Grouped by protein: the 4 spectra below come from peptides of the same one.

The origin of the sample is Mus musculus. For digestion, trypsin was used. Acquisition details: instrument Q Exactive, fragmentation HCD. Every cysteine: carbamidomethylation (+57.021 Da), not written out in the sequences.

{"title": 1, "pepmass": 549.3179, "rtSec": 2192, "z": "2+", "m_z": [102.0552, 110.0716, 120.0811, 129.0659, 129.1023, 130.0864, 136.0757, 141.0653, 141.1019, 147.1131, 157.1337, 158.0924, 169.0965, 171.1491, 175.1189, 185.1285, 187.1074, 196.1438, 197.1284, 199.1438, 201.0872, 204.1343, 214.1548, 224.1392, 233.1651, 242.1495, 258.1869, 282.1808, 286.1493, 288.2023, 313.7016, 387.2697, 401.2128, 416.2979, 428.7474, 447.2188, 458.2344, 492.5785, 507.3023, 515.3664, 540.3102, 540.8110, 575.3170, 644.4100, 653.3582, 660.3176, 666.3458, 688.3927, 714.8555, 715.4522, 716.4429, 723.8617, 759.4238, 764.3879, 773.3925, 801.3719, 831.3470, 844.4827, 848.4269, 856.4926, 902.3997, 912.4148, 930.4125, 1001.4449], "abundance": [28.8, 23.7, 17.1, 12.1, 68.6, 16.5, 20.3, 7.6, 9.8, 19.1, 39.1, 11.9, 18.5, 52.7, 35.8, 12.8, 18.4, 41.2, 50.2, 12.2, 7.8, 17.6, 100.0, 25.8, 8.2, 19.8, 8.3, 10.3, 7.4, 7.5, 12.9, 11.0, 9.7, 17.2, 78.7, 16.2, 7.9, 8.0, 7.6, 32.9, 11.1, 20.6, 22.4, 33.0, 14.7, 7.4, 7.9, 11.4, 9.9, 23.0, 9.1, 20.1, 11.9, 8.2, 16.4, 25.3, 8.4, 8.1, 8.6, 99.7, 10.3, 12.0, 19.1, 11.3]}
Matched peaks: y1 at 147.1131; y2 at 204.1343; y4 at 447.2188; y5 at 575.3170; y6 at 688.3927; y7 at 759.4238; y8 at 856.4926; y8^2 at 428.7474; b2 at 242.1495; y1-H2O at 129.1023; y1-NH3 at 130.0864; y2-NH3 at 187.1074; b2-H2O at 224.1392; a2 at 214.1548; precursor-H2O^2 at 540.3102; precursor-NH3^2 at 540.8110; int LPA at 282.1808; int PAIKNE at 653.3582; Imm-E at 102.0552
Assignment: QLPAIKNEGK
Chance of being right: 99%
Probable co-eluting peptide: VVDRDSEEAEVIRK [z=3] - b2 at 199.1438; y3 at 416.2979; y4 at 515.3664; y5 at 644.4100; b7 at 801.3719; y7 at 844.4827; b8 at 930.4125

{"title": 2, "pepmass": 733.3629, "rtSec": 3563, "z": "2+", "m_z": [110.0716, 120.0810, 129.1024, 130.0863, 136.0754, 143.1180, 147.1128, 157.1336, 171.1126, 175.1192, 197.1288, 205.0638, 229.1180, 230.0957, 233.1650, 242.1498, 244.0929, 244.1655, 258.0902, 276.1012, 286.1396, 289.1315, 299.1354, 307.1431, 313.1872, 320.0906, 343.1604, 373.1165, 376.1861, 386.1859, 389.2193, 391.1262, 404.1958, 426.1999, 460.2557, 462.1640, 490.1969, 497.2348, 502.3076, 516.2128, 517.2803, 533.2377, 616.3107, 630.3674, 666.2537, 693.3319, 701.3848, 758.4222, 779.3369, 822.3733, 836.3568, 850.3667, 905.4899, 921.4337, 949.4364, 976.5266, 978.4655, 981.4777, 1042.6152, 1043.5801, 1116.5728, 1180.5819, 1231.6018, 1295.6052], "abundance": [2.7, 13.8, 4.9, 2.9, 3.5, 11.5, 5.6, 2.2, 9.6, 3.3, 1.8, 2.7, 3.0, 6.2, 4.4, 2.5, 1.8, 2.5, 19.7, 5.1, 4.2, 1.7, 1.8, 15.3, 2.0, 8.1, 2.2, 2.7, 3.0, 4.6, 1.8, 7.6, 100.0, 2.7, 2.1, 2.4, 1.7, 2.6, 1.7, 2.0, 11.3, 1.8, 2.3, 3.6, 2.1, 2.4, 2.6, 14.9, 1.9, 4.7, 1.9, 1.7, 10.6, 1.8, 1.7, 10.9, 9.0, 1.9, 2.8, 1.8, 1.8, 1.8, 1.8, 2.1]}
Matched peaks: y1 at 147.1128; y2 at 307.1431; y3 at 404.1958; y4 at 517.2803; y5 at 630.3674; y7 at 758.4222; y8 at 905.4899; y9 at 976.5266; y11 at 1180.5819; y12 at 1295.6052; b2 at 171.1126; b3 at 286.1396; b4 at 343.1604; b5 at 490.1969; b9 at 836.3568; b10 at 949.4364; y1-H2O at 129.1024; y1-NH3 at 130.0863; y2-H2O at 289.1315; y3-H2O at 386.1859; b5-CH4SO at 426.1999; b6-CH4SO at 497.2348; a2 at 143.1180; int GM[Oxidation] at 205.0638; int PC-CO at 230.0957; int GAL at 242.1498; int ADG at 244.0929; int PC at 258.0902; int GM[Oxidation]A at 276.1012; int DGM[Oxidation] at 320.0906; int FGAL at 389.2193; int ADGM[Oxidation] at 391.1262; Imm-F at 120.0810
Assignment: VADGM[Oxidation]AFGALLPCK
Chance of being right: 99%

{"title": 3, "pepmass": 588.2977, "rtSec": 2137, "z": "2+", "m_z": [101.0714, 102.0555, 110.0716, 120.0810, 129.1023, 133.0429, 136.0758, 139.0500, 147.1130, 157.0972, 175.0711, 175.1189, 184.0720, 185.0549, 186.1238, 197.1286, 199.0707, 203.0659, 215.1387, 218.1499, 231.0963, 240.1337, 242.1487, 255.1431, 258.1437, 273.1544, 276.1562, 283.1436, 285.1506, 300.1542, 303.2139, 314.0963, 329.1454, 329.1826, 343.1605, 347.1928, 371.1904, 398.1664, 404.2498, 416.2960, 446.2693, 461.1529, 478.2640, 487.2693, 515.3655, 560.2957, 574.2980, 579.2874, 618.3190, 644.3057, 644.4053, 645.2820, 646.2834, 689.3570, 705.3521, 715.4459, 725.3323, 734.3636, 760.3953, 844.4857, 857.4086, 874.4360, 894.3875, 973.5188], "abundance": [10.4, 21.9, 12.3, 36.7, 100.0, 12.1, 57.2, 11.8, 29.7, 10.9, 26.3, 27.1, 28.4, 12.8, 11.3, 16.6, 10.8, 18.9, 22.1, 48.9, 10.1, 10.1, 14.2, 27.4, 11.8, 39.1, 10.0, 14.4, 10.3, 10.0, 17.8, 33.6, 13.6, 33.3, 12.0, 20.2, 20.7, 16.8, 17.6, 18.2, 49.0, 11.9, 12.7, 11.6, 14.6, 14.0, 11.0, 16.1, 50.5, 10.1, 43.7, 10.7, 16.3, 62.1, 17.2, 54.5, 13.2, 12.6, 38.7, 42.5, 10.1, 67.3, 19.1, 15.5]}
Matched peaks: y1 at 147.1130; y2 at 303.2139; y3 at 416.2960; y4 at 515.3655; y5 at 644.4053; y6 at 715.4459; y7 at 844.4857; y8 at 973.5188; y8^2 at 487.2693; b2 at 203.0659; b4 at 461.1529; y1-H2O at 129.1023; y8-H2O^2 at 478.2640; b2-H2O at 185.0549; b3-H2O at 314.0963; a2 at 175.0711; precursor-H2O^2 at 579.2874; int AEV at 300.1542; Imm-E at 102.0555
Assignment: DSEEAEVIRK
Chance of being right: 99%

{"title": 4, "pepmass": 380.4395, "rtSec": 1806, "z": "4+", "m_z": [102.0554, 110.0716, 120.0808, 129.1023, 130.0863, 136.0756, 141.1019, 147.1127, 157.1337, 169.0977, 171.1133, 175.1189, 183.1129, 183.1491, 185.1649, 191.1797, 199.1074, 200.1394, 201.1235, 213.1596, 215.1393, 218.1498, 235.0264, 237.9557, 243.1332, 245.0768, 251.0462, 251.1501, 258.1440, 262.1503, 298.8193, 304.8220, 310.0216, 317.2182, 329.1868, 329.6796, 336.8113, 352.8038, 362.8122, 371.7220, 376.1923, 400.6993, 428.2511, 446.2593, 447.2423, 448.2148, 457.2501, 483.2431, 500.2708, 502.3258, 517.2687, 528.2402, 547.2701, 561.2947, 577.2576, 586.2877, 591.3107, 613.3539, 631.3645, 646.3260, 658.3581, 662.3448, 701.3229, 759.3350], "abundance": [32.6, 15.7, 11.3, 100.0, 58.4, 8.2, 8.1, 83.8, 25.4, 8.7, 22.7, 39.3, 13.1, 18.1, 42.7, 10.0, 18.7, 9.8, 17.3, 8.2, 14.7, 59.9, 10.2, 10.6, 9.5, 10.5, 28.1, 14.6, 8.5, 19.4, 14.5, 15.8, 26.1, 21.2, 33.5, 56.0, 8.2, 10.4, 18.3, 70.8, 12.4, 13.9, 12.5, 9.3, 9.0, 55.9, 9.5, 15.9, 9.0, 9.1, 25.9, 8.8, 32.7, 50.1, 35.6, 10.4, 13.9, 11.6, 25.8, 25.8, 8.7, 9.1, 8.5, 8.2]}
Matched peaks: y1 at 147.1127; y2 at 218.1498; y3 at 317.2182; y4 at 446.2593; y5 at 561.2947; y6 at 662.3448; b4 at 457.2501; b5 at 586.2877; b7^2 at 400.6993; y1-H2O at 129.1023; y1-NH3 at 130.0863; y2-H2O at 200.1394; y2-NH3 at 201.1235; y4-H2O at 428.2511; b10-H2O^2 at 528.2402; Imm-E at 102.0554
Assignment: RKGDEVDGTDEVAK
Chance of being right: 99%

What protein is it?
Poly [ADP-ribose] polymerase 1 (Parp1, P11103).

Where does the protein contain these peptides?
QLPAIKNEGK (198-207), RKGDEVDGTDEVAK (208-221), VADGMAFGALLPCK (283-296), DSEEAEVIRK (806-815).

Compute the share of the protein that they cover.
Of 1013 residues, they cover 48 (5%).